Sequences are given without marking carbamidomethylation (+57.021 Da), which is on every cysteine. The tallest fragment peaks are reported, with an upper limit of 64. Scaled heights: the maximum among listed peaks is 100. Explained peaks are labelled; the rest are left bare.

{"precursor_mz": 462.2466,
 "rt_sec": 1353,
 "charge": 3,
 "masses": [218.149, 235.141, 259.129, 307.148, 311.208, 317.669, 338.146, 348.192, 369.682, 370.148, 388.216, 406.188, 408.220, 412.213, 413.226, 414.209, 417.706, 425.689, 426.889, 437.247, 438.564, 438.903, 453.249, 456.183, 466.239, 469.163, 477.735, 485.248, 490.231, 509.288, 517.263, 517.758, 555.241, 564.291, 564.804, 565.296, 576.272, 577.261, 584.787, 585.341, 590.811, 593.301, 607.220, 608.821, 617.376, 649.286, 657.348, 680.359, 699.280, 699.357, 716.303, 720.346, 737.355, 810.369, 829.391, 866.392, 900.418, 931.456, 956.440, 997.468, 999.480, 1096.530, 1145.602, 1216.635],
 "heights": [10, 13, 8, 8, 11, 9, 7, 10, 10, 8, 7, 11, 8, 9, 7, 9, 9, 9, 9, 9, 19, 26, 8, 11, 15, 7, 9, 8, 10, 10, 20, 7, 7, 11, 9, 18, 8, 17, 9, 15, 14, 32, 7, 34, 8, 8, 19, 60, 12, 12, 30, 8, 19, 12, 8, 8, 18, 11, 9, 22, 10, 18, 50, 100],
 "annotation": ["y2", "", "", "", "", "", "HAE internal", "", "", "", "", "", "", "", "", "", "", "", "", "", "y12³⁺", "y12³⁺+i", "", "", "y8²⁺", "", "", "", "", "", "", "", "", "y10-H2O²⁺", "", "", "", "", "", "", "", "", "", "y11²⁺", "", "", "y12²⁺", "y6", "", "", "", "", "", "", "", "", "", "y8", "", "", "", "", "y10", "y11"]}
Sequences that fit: {"APALTNHAEYVAK": "99%"}
Formula: C62H97N17O19 | Precursor mass error: +2.4 ppm | Matched intensity: 38% | Bonds covered: 6 of 12 | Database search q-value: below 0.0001 | Source protein: Periplasmic chaperone PpiD (SAMN05444388_101527, A0A1M6QR55) | Location: 656-668 | Organism: Flavobacterium johnsoniae | Measured neutral mass: 1383.718 Da | Order not fixed by the main ion series: L4-T5, N6-H7, A8-V11, A12-K13

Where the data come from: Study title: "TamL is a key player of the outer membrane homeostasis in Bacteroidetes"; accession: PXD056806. Sample species: Flavobacterium johnsoniae. The enzyme used for digestion was trypsin. Instrument | timsTOF Pro.